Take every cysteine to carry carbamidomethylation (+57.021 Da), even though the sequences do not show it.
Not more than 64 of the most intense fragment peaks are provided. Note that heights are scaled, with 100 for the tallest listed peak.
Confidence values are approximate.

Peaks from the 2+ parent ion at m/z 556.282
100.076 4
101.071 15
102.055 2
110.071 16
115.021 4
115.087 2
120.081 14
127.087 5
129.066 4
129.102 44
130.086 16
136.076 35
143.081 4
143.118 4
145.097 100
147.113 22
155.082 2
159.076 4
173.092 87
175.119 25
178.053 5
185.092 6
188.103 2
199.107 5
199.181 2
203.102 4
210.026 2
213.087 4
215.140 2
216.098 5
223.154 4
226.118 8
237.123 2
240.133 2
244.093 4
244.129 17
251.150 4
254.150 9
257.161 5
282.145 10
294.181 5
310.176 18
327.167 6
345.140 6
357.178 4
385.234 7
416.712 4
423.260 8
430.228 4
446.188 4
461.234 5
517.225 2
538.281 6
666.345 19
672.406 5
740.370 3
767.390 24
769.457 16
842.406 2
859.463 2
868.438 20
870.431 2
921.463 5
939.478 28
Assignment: TAATTGADIYK (0.90)
Intensity explained: 73% | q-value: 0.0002
Assignments:
- GA-CO internal, 101.071
- AA-CO internal, 115.087
- GA internal, 129.066
- y1-H2O, 129.102
- y1-NH3, 130.086
- imm Y, 136.076
- AA internal, 143.081
- a2, 145.097
- y1, 147.113
- b2-H2O, 155.082
- TG internal, 159.076
- b2, 173.092
- TT-H2O internal, 185.092
- TT internal, 203.102
- b3-H2O, 226.118
- GAD internal, 244.093
- b3, 244.129
- y2, 310.176
- b4-H2O, 327.167
- TGAD internal, 345.140
- GADI internal, 357.178
- y3, 423.260
- y9-H2O++, 461.234
- y4, 538.281
- y6, 666.345
- y7, 767.390
- y8, 868.438
- y9-H2O, 921.463
- y9, 939.478

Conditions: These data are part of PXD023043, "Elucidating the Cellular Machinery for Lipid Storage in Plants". The sample analysed here came from Nicotiana benthamiana. Recorded for this sample: material: leaf GFP affinity capture eluate; extract: GFP-Trap pull-down, in-gel trypsin digest. The peptides result from digestion with trypsin. The instrument used was Q Exactive.